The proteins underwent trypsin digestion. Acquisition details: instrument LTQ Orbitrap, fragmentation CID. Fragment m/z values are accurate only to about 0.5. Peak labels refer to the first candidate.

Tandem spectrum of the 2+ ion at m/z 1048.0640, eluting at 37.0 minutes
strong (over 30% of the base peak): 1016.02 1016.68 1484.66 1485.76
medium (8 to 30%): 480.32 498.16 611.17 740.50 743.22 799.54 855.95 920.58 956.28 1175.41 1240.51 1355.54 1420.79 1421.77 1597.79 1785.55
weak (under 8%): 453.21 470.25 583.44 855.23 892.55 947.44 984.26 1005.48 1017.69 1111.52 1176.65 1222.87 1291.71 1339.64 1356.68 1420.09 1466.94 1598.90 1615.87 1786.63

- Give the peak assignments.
  y6+ at 740.50, y8+ +ED at 984.26, y12+ at 1484.66, y13+ +L at 1597.79, y13++ at 799.54, y14++ +I at 855.95, y15++ +E at 920.58, y16++ +A at 956.28, b5+ at 498.16, b6+ +L at 611.17, b10+ at 1111.52, b12+ +ED at 1355.54, b14+ +FI at 1615.87, b16+ +GI at 1785.55, a5+ at 470.25, a6+ at 583.44, y4+ or b5-H2O+ at 480.32, y10+ or b11+ at 1240.51, b12+ iso1 at 1356.68, y12+ iso1 at 1485.76, y13+ iso1 at 1598.90, b16+ iso1 at 1786.63

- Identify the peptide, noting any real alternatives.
  ALAEILPM(+15.99)QKEDFIGIYK - 0.99

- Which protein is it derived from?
  Pyruvate, phosphate dikinase (ppdK_1, A0A1F2PIZ1, Acetobacterium wieringae), residues 590 to 607; number of other genes with the same peptide: 1.

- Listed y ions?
  y6, y8, y12, y13, y14, y15 and y16.

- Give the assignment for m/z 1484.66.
  Ion y12+ is the peak at m/z 1484.66: the last 12 residues (PMQKEDFIGIYK), charge 1+.

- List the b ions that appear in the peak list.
  b5, b6, b10, b12, b14 and b16.